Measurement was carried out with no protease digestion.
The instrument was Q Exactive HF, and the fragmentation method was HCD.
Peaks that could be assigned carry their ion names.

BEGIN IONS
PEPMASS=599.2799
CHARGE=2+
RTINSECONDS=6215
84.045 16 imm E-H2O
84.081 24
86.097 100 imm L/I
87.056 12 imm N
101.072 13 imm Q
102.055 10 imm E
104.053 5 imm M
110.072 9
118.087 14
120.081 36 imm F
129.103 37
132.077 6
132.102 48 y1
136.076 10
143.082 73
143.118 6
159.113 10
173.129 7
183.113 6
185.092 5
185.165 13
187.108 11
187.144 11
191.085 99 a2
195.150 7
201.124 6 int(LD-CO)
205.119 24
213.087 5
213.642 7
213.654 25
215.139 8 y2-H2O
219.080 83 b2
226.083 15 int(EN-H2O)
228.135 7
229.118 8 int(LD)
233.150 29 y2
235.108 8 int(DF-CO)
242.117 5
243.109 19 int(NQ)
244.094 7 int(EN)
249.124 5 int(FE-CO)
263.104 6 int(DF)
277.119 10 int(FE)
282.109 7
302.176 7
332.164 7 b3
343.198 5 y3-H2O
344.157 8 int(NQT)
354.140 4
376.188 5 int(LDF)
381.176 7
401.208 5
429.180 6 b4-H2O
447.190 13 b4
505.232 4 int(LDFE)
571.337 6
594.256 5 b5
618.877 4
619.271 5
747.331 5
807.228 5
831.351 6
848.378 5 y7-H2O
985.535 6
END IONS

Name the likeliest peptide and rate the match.
SMLDFENQTL
Chance of being right: 99%

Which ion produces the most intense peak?
m/z 86.097 = imm L/I; the immonium ion of leucine or isoleucine.